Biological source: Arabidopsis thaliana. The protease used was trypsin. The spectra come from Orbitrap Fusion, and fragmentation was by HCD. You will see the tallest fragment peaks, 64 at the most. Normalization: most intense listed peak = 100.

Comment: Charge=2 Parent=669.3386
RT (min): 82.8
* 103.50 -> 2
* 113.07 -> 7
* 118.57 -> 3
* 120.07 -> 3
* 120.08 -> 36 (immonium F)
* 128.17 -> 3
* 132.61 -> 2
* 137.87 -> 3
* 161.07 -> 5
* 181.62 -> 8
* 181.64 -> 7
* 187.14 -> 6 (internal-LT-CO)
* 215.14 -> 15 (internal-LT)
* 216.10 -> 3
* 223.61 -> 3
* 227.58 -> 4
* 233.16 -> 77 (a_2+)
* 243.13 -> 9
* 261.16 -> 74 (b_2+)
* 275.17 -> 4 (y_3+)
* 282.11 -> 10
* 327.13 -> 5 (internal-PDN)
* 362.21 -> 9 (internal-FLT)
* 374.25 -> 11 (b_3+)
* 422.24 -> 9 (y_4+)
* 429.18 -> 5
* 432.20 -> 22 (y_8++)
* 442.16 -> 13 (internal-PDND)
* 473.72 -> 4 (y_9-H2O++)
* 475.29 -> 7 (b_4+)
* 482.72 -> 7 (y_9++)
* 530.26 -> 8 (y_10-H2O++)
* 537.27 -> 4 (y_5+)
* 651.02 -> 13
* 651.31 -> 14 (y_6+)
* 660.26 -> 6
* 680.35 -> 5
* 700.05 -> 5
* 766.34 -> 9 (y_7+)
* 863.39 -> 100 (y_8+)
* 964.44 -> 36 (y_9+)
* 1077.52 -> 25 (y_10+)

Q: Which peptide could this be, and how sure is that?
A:
1. LFLTPDNDFAGK: 99%

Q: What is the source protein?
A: Ferredoxin-thioredoxin reductase catalytic chain, chloroplastic (FTRC, Q9SJ89), residues 119 to 130 (not unique: other genes encoding it, 2).

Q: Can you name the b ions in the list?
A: b2, b3 and b4.

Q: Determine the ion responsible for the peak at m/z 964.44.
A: The ion y_9+ gives the peak at m/z 964.44; it corresponds to the last 9 residues (TPDNDFAGK), charge 1+.